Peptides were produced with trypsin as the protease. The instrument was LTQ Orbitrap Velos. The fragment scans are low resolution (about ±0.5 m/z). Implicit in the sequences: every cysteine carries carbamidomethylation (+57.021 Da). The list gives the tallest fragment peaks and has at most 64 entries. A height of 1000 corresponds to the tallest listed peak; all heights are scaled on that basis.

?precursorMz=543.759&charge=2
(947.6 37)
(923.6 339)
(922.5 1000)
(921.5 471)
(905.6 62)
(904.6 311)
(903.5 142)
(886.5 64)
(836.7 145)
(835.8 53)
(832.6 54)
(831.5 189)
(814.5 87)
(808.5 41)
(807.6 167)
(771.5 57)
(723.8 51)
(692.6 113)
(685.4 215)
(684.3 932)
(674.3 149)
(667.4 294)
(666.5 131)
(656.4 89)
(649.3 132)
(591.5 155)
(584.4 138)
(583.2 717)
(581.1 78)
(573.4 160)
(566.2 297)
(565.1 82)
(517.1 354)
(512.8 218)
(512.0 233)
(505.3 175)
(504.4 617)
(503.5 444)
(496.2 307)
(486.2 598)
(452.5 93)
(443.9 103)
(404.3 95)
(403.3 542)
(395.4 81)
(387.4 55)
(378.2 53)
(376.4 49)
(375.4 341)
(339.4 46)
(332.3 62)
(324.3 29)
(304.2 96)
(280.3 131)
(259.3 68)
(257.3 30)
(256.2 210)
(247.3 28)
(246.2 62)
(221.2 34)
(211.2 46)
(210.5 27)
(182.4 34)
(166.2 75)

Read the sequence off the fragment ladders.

Precursor m/z 543.759 at 2+ works out to 1085.503 Da neutral mass.

y series, C-terminal end first, starting from the mass of water plus a proton (19.018):
y1 166.2: +147.2 = F
y2 280.3: +114.1 = N
y4 496.2: +215.9 = a mass that would fit D + T, or E + S
y5 583.2: +87.0 = S
y6 684.3: +101.1 = T
y7 831.5: +147.2 = F
What remains between the final y ion and the whole peptide (MH+)? 255.0 = a mass that would fit R + V

b series read N-terminus first; origin at a proton (1.007):
b 256.2: +255.2 = a mass that would fit R + V
b 403.3: +147.1 = F
b 504.4: +101.1 = T
b 591.5: +87.1 = S
b 692.6: +101.1 = T
b 807.6: +115.0 = D
b 921.5: +113.9 = N
From the last b ion up to MH+ less water: 147.0 = F

That gives <gap 255.2>FTSTDNF; these steps do not settle the rest.

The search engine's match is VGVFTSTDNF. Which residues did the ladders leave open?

255.2 Da is VGV, whose residues add up to 255.158.
Its calculated mass is 1085.503 Da, and the precursor gives 1085.503.

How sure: confident, 99%
What each peak is: {"166.2": "y1", "280.3": "y2", "496.2": "y4", "583.2": "y5", "684.3": "y6", "831.5": "y7", "256.2": "b3", "403.3": "b4", "504.4": "b5", "591.5": "b6", "692.6": "b7", "807.6": "b8", "921.5": "b9", "378.2": "y3-NH3", "566.2": "y5-NH3", "667.4": "y6-NH3", "814.5": "y7-NH3", "573.4": "b6-H2O", "674.3": "b7-H2O", "903.5": "b9-H2O", "404.3": "b4 isotope", "505.3": "b5 isotope", "584.4": "y5 isotope", "685.4": "y6 isotope", "808.5": "b8 isotope", "832.6": "y7 isotope"}